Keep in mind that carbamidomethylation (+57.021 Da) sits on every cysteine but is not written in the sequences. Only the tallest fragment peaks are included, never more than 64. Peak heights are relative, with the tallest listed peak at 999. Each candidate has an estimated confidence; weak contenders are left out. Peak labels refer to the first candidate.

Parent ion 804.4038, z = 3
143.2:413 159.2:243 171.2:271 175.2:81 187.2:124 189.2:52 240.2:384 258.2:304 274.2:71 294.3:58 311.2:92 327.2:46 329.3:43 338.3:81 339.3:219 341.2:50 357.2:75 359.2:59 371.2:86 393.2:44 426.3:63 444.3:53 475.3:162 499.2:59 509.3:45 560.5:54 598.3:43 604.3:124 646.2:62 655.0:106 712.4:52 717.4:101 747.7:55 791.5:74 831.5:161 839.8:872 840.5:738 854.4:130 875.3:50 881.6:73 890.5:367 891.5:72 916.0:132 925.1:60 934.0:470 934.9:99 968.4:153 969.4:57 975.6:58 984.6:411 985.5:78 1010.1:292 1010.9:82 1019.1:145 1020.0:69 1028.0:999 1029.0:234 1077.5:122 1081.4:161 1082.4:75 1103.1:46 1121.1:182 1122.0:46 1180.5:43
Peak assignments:
mz,ion
1028.0,y_18^2+
839.8,y_14^2+
934.0,y_16^2+
143.2,a_2
984.6,y_17^2+
240.2,b_3-H2O
890.5,y_15^2+
258.2,b_3
171.2,b_2
339.3,b_4-H2O
1121.1,y_20^2+
475.3,y_3
1081.4,y_8
968.4,y_7
1019.1,y_18-H2O^2+
854.4,y_6
604.3,y_4
1077.5,y_19^2+
655.0,y_10^2+
717.4,y_5
175.2,y_1
338.3,y_2
357.2,b_4
1082.4,y_8 isotope
791.5,y_13^2+
881.6,y_15-H2O^2+
426.3,b_5-H2O
925.1,y_16-H2O^2+
359.2,y_5^2+
975.6,y_17-H2O^2+
969.4,y_7 isotope
444.3,b_5
712.4,y_11^2+
1180.5,y_9
Ranked matches: {"GISVSTSTPSADQVLNHLEHYR": "99%"}
Modified residues: none; Theoretical neutral mass: 2410.1877 Da; Precursor error: +0.8 ppm; Bond coverage: 19 of 21; Protein match: Integrator complex subunit 3 (IntS3, Q7PLS8)

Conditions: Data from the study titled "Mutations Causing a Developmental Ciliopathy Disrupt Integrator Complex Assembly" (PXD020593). Species in the dataset: Drosophila melanogaster and Homo sapiens. The sample: strain: S2. enzyme=trypsin. The measurements were made on Orbitrap Fusion. Fragments were measured at unit resolution, so match them within 0.5 m/z.